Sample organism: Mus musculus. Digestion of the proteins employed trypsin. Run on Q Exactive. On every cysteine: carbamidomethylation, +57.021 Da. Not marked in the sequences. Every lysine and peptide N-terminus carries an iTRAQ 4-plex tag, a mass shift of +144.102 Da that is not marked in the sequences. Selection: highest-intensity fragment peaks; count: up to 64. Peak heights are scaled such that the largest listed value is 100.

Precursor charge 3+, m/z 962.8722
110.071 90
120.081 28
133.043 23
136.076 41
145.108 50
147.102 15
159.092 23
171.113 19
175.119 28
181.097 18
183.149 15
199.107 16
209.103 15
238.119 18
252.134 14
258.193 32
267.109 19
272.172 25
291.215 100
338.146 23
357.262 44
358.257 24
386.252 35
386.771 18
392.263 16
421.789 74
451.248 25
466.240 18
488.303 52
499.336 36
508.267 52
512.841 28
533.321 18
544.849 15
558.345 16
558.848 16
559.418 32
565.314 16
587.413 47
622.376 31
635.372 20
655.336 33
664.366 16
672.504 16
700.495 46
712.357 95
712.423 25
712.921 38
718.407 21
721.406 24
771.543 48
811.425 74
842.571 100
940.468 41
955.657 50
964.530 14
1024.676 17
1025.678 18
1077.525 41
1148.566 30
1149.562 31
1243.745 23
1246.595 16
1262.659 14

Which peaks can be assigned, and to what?
291.215 y1 +K
451.248 y2 +C
508.267 y3 +G
655.336 y4 +F
712.357 y5 +G
811.425 y6 +V
940.468 y7 +E
1077.525 y8 +H
1148.566 y9 +A
587.413 b3 +KGL
700.495 b4 +I
842.571 b6 +AA
421.789 b6++
955.657 b7 +I
558.345 b8++ +C
1243.745 b10 +AG
622.376 b10++
712.423 b12-H2O++
559.418 a3
672.504 a4
171.113 int(GL)
181.097 int(PT-H2O)
199.107 int(PT)
209.103 int(AH)
267.109 int(HE)
338.146 int(AHE)
110.071 imm. H
120.081 imm. F
133.043 imm. C(cam)
145.108 whole tag
558.848 b8++ isotope
712.921 b12-H2O++ isotope
1149.562 y9 isotope

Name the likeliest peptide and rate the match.
KGLIAAICAGPTALLAHEVGFGCK
Match confidence: high, 99%
Next best: none